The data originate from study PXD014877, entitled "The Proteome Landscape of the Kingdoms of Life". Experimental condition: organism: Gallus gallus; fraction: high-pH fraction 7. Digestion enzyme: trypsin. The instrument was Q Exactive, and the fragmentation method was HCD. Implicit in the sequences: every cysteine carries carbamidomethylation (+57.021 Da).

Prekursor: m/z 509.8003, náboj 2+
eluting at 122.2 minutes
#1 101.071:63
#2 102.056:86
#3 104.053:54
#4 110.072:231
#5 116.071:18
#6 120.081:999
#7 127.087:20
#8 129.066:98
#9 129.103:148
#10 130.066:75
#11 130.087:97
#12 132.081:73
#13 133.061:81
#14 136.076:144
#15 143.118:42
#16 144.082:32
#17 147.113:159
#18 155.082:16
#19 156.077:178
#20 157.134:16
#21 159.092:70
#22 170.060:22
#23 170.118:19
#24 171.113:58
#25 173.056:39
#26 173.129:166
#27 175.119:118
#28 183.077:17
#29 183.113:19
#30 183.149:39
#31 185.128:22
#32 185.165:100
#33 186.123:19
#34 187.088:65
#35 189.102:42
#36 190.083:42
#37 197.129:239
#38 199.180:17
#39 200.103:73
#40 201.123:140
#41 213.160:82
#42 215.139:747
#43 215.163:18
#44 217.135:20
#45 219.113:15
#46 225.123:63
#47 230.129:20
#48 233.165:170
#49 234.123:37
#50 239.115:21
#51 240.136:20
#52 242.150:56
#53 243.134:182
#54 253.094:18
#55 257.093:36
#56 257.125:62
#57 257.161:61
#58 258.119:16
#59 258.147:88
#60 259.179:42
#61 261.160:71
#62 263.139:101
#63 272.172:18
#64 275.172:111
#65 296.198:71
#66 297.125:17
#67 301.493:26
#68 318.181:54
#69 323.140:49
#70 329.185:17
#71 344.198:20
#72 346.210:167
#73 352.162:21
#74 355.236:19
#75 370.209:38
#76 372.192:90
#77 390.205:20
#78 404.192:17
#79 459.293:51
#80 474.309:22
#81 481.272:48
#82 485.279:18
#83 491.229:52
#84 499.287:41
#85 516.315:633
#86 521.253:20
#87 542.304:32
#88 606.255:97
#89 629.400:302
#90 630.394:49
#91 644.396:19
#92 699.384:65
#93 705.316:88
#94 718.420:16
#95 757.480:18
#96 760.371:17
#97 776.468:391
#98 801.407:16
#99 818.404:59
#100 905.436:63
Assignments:
120.081: imm(F)
215.139: a2
516.315: y5
776.468: y7
629.400: y6
243.134: b2
233.165: int(IF-28)
346.210: y3
147.113: y1
129.103: y1-18
275.172: y2
130.087: y1-17
372.192: b3-18
258.147: y2-17
102.056: a1
200.103: int(AQ)
261.160: int(IF)
101.071: imm(Q)
225.123: b2-18
257.161: y2-18
171.113: int(LG)
242.150: int(GLA)
318.181: int(FLG)
459.293: y4
143.118: int(LG-28)
499.287: y5-17
370.209: int(GLAQ)
542.304: b5-18
185.128: int(LA)
390.205: b3
355.236: int(LGLA)
485.279: b4-18
329.185: y3-17
157.134: int(LA-28)
Shortlist:
#1 EIFLGLAQK (confidence 99%)
PTMs: none
Chemical formula: C48H79N11O13
Theoretical neutral mass: 1017.5859 Da
Precursor error: +0.2 ppm
Explained intensity: 59%
Protein match: Farnesyl pyrophosphate synthase (FDPS, P08836)
Residues whose order the peaks leave open: E1-I2